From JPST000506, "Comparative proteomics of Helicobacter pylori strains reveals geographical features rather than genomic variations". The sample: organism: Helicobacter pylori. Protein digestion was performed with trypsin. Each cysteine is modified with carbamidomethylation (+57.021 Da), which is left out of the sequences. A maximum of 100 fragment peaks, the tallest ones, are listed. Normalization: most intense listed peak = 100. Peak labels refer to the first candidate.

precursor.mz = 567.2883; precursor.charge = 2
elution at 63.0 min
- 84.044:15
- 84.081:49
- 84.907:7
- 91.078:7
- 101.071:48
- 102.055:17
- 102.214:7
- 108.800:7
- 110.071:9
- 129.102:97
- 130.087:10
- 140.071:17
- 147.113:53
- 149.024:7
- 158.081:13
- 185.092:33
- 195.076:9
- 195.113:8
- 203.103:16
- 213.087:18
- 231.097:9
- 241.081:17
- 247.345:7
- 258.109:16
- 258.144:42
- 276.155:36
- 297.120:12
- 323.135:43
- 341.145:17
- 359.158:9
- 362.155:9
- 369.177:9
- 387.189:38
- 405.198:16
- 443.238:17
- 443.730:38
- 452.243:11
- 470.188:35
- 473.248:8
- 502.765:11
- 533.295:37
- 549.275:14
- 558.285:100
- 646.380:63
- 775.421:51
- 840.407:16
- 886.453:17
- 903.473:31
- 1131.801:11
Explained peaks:
  84.044 Imm-E-H2O
  84.081 Imm-K-NH3
  101.071 Imm-Q
  102.055 a1
  129.102 y1-H2O
  130.087 y1-NH3
  147.113 y1
  203.103 a2
  213.087 b2-H2O
  231.097 b2
  258.109 internal QE
  258.144 y2-H2O
  276.155 y2
  341.145 b3-H2O
  359.158 b3
  387.189 y3-H2O
  405.198 y3
  443.238 y7-H2O++
  443.730 y7-NH3++
  452.243 y7++
  470.188 b4-H2O
  502.765 y8++
  533.295 y4
  558.285 precursor-H2O++
  646.380 y5
  775.421 y6
  840.407 b7-H2O
  886.453 y7-NH3
  903.473 y7
Likeliest peptide: ETQEIKEEK
Match confidence: 99%
Alternative assignments: none found
Modifications: none; Molecular formula: C47H80N12O20; Theoretical neutral mass: 1132.5612 Da; Precursor mass error: +0.8 ppm; Share of listed intensity explained: 79%